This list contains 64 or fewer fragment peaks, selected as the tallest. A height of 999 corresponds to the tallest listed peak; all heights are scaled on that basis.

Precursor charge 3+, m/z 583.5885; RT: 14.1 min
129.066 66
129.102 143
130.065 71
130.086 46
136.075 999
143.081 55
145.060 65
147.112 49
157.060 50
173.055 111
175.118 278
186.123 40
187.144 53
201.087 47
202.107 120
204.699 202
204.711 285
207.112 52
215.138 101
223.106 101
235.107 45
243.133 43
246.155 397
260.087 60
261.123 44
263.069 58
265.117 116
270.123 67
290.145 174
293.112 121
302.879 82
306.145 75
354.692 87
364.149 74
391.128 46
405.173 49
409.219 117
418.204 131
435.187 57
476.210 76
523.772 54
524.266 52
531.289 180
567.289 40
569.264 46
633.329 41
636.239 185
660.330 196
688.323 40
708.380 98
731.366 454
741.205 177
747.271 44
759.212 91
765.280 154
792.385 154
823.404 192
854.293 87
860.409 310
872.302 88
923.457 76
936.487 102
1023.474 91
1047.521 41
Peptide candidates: {"DGSYDM[Oxidation]QIDNK[Carbamidomethyl]SFR": "75%"}
Neutral mass: 1747.744 Da
Labelled peaks: 136.075 is immonium Y | 145.060 is a2 | 173.055 is b2 | 175.118 is y1 | 260.087 is b3 | 354.692 is y5++ | 391.128 is int(DM[Oxidation]Q) | 409.219 is y3 | 523.772 is y8-H2O++ | 524.266 is y8-NH3++ | 708.380 is y5 | 823.404 is y6 | 936.487 is y7 | 1047.521 is y8-NH3

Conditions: Sampled organism(s): Mus musculus. Sample details: treatment: anti-MCCA antibody pull-down. Proteins were proteolysed with trypsin. Acquisition details: instrument Q Exactive, fragmentation HCD.